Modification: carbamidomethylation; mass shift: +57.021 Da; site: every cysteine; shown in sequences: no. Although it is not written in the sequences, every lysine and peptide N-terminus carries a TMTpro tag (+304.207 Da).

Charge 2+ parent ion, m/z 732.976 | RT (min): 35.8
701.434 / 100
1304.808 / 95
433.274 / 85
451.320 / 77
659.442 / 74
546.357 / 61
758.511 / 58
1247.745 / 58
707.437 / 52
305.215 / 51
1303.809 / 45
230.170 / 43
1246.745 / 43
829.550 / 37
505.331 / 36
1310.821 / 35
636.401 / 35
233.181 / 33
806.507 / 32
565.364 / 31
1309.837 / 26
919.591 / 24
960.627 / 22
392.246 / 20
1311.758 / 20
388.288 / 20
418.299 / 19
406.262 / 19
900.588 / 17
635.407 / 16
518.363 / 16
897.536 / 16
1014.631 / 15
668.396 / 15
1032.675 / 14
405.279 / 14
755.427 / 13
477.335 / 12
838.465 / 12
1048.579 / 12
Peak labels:
451.320  y(1)
565.364  y(2)
636.401  y(3)
707.437  y(4)
806.507  y(5)
919.591  y(6)
1032.675  y(7)
433.274  b(1)
546.357  b(2)
659.442  b(3)
758.511  b(4)
829.550  b(5)
900.588  b(6)
1014.631  b(7)
405.279  a(1)
518.363  a(2)
305.215  intact tag
Likeliest peptide: QILVAANK (0.99)
PTMs: only the fixed ones | Formula: C54[13C]14H119N13[15N]4O17 | Bonds covered: 7 of 7 | Protein match: EKC/KEOPS complex subunit TPRKB (TPRKB, Q9Y3C4) | Location: 53-60 | Organism: Homo sapiens

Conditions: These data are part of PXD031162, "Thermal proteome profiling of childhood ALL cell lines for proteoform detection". Species of origin: Homo sapiens. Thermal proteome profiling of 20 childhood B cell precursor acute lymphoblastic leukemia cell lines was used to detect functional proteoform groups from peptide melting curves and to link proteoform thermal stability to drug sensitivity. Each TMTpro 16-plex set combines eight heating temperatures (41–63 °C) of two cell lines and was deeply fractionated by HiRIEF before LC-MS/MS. Conditions of this sample: material: cells; health: childhood B cell precursor acute lymphoblastic leukemia; extract: soluble protein after heat treatment; fraction: 56. Proteins were proteolysed with trypsin. Peptides were fragmented with HCD and the spectra were recorded on Q Exactive HF.